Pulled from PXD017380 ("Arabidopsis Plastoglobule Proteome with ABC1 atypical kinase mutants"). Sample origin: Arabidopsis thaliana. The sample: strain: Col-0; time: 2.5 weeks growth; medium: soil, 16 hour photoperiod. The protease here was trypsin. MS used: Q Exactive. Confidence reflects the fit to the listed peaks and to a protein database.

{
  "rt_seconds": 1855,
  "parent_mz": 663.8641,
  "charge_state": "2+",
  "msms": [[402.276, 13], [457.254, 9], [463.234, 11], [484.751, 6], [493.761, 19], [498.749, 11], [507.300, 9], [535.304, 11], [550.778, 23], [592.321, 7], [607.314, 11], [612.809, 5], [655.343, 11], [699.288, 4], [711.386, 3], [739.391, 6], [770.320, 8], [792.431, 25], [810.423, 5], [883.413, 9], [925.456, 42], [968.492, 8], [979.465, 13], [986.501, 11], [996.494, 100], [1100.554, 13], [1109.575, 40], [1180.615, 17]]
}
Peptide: LLNH(+57.02)GFADAIAK
How sure: fairly high, 90%
Competing matches: none
Calculated monoisotopic mass: 1325.7092 Da; Precursor error: +3.4 ppm; Share of listed intensity explained: 89%; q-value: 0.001; Residues whose order the peaks leave open: none
Annotation: 402.28 y4 | 463.23 b8++ | 484.75 y9-H2O++ | 493.76 y9++ | 498.75 b9++ | 535.30 b4 | 550.78 y10++ | 592.32 b5 | 607.31 y11++ | 655.34 parent-NH3++ | 739.39 b6 | 792.43 y8 | 810.42 b7 | 925.46 b8 | 968.49 y9-H2O | 979.47 b9-NH3 | 986.50 y9 | 996.49 b9 | 1100.55 y10 | 1109.58 b10 | 1180.62 b11